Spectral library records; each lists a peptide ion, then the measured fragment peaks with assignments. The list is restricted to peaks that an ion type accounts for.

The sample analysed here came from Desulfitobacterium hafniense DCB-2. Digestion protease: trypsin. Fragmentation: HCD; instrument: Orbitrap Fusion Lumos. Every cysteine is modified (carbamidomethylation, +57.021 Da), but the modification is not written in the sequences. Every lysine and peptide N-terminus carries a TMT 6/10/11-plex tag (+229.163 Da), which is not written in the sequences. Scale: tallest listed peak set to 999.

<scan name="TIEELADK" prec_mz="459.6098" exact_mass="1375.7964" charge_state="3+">
<mass>102.056 159.078 187.073 230.172 303.225 331.220 376.279 416.310 426.295 444.305 473.296 491.307 544.333 545.354 555.339 562.344 573.349 674.397 684.382 702.392 787.481 815.477</mass>
<intensity>128 24 24 309 60 247 626 90 32 318 21 682 17 131 17 520 699 321 34 999 37 83</intensity>
<annotation>"imm(E)" "internal AD-CO" "internal AD" "whole tag" "a1" "b1" "y1" "a2" "b2-H2O" "b2" "y2-H2O" "y2" "y3-H2O" "a3" "b3-H2O" "y3" "b3" "a4" "b4-H2O" "b4" "a5" "b5"</annotation>
</scan>
Confidence: firm, 99%

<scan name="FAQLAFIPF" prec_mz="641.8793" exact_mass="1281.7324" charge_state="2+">
<mass>120.082 230.171 263.141 377.241 448.279 576.339 689.423 732.462 760.461 907.530</mass>
<intensity>151 111 710 159 137 588 659 138 999 307</intensity>
<annotation>"imm(F)" "whole tag" "y2" "b1" "b2" "b3" "b4" "a5" "b5" "b6"</annotation>
</scan>
Confidence: firm, 99%

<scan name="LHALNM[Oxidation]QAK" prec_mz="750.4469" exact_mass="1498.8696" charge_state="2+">
<mass>110.072 181.109 209.104 230.171 315.261 322.189 343.256 376.278 447.316 452.321 480.316 523.359 551.354 558.349 575.375 658.413 664.438 718.447 772.456 778.482 885.541 956.578 1093.638</mass>
<intensity>108 58 125 999 282 50 349 204 147 162 359 55 298 76 83 143 141 219 170 140 188 156 118</intensity>
<annotation>"imm(H)" "internal HA-CO" "internal HA" "whole tag" "a1" "internal HAL" "b1" "y1" "y2" "a2" "b2" "a3" "b3" "y3-NH3" "y3" "y4-CH4SO" "b4" "precursor-CH4SO++" "y5-CH4SO" "b5" "y6-CH4SO" "y7-CH4SO" "y8-CH4SO"</annotation>
</scan>
Confidence: firm, 99%

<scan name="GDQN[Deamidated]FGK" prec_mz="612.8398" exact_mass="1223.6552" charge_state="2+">
<mass>230.172 259.199 287.194 376.279 402.222 433.301 502.287 530.282 580.371 603.835 604.328 645.310 695.399 764.384 792.379 806.432 823.458 849.401 938.486</mass>
<intensity>743 46 95 158 637 284 80 134 626 56 69 999 166 96 155 87 241 107 74</intensity>
<annotation>"whole tag" "a1" "b1" "y1" "b2" "y2" "a3" "b3" "y3" "precursor-H2O++" "precursor-NH3++" "b4" "y4" "a5" "b5" "y5-NH3" "y5" "b6" "y6"</annotation>
</scan>
Confidence: firm, 99%